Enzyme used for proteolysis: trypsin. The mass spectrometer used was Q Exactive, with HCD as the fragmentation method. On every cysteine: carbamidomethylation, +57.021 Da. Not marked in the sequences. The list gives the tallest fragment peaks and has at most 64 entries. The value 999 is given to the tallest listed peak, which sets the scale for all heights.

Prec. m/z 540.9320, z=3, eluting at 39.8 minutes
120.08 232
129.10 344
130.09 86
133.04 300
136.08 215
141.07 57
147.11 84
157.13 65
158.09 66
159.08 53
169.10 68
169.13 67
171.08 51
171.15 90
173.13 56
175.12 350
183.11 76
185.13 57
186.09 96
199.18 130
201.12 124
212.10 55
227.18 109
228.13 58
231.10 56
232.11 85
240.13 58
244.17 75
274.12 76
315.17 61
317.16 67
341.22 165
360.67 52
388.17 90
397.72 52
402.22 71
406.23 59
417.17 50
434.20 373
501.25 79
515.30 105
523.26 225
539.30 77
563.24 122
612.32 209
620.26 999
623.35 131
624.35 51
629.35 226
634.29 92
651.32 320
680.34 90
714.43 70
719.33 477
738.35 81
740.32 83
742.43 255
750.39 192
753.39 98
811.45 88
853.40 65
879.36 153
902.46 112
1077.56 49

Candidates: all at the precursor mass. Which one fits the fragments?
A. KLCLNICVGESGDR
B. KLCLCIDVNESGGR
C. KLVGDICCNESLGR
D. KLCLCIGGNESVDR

KLCLNICVGESGDR, candidate A. Matched b and y ion counts: 12 for A, 3 for B, 1 for C and 5 for D.

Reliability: confident
Fragment matches: y6 at 620.26, y7 at 719.33, y4 at 434.20, y1 at 175.12, imm(C(cam)) at 133.04, b6 at 742.43, b5 at 629.35, b5-NH3 at 612.32, internal-LNI at 341.22, y8 at 879.36, y5 at 563.24, b7 at 902.46, b4 at 515.30, internal-CLN at 388.17, internal-LCLN at 501.25, internal-LC at 274.12, b3 at 402.22, a6 at 714.43, y1-NH3 at 158.09, b5++ at 315.17, internal-LN at 228.13, y4-NH3 at 417.17